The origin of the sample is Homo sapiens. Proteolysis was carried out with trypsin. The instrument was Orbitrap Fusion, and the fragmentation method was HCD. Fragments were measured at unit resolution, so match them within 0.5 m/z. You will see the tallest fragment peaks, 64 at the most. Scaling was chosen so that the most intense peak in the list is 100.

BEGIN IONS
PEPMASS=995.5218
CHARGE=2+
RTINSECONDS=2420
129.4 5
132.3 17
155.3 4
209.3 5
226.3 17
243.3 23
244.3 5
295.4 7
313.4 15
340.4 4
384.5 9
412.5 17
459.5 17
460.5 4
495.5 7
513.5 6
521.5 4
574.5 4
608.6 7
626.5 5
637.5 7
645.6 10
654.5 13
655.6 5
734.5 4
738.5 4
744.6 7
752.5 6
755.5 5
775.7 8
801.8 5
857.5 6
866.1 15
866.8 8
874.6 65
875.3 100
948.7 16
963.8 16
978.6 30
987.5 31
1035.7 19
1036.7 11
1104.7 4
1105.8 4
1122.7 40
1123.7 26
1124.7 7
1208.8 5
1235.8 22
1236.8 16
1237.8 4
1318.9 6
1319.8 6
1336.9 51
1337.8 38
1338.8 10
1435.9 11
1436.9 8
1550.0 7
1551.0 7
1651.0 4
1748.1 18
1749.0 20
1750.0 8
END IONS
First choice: NQPTNVTLSSGFVADRGVK, 99%
Molecular formula: C85H140N26O29; Theoretical neutral mass: 1989.0280 Da; Share of listed intensity explained: 62%; Backbone bonds with an ion: 13 of 18; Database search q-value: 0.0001; Protein's organism: Homo sapiens; Precursor neutral mass: 1989.029 Da; Residues whose order the peaks leave open: N1-Q2, G11-F12, R16-K19
Identified fragments: 459.5 y4, 574.5 y5, 645.6 y6, 744.6 y7, 948.7 y9, 1035.7 y10, 1122.7 y11, 1235.8 y12, 1336.9 y13, 1435.9 y14, 1550.0 y15, 775.7 y15^2+, 1651.0 y16, 1748.1 y17, 243.3 b2, 340.4 b3, 654.5 b6, 755.5 b7, 1104.7 y11-H2O, 1318.9 y13-H2O, 226.3 b2-NH3, 637.5 b6-NH3, 738.5 b7-NH3, 626.5 a6, 874.6 y17^2+ or y8-NH3, 987.5 parent-NH3^2+, 460.5 y4 13C, 655.6 b6 13C, 1036.7 y10 13C, 1105.8 y11-H2O 13C, 1123.7 y11 13C, 1236.8 y12 13C, 1337.8 y13 13C, 1436.9 y14 13C, 1551.0 y15 13C, 1749.0 y17 13C